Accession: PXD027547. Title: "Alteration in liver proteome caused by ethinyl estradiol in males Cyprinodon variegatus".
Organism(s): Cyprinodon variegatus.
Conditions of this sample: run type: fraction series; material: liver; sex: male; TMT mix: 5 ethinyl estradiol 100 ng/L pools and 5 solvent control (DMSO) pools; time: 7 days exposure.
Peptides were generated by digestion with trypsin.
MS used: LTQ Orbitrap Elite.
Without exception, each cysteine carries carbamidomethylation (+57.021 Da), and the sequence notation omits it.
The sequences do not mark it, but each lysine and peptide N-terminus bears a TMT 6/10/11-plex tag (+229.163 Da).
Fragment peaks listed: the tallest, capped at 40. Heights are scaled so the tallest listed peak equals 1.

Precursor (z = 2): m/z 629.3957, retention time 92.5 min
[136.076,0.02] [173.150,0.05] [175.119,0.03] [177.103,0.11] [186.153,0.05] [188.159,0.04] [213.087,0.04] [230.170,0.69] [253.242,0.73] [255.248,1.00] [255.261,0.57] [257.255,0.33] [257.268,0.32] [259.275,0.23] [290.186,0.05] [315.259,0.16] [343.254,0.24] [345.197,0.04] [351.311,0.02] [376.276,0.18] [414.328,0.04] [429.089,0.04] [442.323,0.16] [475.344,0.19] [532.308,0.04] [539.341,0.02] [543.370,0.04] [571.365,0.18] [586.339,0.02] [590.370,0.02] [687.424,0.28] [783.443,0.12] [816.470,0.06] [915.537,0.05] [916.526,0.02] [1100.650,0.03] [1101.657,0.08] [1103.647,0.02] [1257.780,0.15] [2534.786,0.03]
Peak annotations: intact tag at 230.170, a1 at 315.259, b1 at 343.254, y1 at 376.276, a2 at 414.328, b2 at 442.323, y2 at 475.344, a3 at 543.370, b3 at 571.365, y3 at 590.370, y4 at 687.424, b5 at 783.443, y5 at 816.470, y6 at 915.537, prec at 1257.780
Top candidate: IVEPDVK 0.99
Mods: only the fixed ones | Molecular formula: C52[13C]8H102N10[15N]2O16 | Share of listed intensity explained: 40% | Backbone bonds with an ion: 6 of 6 | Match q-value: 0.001 | From protein: RPE-retinal G protein-coupled receptor (A0A3Q2CKL9) | Location: 284-290 | Taxon: Cyprinodon variegatus | Order not fixed by the main ion series: none